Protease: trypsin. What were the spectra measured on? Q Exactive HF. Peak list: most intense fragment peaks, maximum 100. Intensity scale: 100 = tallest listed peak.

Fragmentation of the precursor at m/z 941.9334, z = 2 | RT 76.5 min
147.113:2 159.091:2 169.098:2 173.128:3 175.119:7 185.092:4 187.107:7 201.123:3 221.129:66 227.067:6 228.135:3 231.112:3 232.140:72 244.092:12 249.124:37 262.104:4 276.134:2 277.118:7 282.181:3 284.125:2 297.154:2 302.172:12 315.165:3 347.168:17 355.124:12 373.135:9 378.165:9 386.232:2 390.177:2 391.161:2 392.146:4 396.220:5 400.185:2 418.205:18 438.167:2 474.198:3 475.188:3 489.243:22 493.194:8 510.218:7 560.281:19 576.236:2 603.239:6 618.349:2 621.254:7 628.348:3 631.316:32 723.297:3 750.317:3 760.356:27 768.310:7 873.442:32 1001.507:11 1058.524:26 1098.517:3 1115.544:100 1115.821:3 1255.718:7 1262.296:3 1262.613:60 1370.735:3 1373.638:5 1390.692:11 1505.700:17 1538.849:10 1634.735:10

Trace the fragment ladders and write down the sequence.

Precursor: m/z 941.9334; charge: 2+; neutral mass: 1881.852 Da.

Here is the y series, read from the C-terminus and starting from water plus a proton (19.018):
y1 175.119: +156.101 = R
y2 232.140: +57.021 = G
y3 347.168: +115.028 = D
y4 418.205: +71.037 = A
y5 489.243: +71.038 = A
y6 560.281: +71.038 = A
y7 631.316: +71.035 = A
y8 760.356: +129.040 = E
y9 873.442: +113.086 = L/I
y10 1001.507: +128.065 = Q
y11 1058.524: +57.017 = G
y12 1115.544: +57.020 = G
y13 1262.613: +147.069 = F
y15 1505.700: +243.087 = maybe D + Q, or E + N, or G + W; order not shown
y16 1634.735: +129.035 = E
Last y ion to whole peptide (MH+): 248.12 = maybe F + T; order not shown

Here is the b series, read from the N-terminus and starting from a proton (1.007):
b2 249.124: +248.117 = maybe F + T; order not shown
b3 378.165: +129.041 = E
b4 493.194: +115.029 = D
b5 621.254: +128.060 = Q

Putting the steps together: <248.117>EDQFGGQLEAAAADGR. This is not a full sequence. Mass does not tell L from I, so L stands for either.

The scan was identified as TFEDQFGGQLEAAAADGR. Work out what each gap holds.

248.117 = TF (calculated 248.116)
The whole peptide comes to 1881.849 Da, against 1881.852 measured.

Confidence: high
Fragment ions:
175.119  y1
221.129  a2
231.112  b2-H2O
232.140  y2
244.092  internal-DQ
249.124  b2
276.134  internal-QF
277.118  internal-FE
347.168  y3
355.124  internal-EDQ-H2O
373.135  internal-EDQ
378.165  b3
390.177  internal-QFGG
391.161  internal-DQF
392.146  internal-FED
418.205  y4
475.188  b4-H2O
489.243  y5
493.194  b4
560.281  y6
603.239  b5-H2O
621.254  b5
631.316  y7
750.317  b6-H2O
760.356  y8
873.442  y9
1001.507  y10
1058.524  y11
1098.517  y12-NH3
1115.544  y12
1262.613  y13
1373.638  y14-NH3
1505.700  y15
1634.735  y16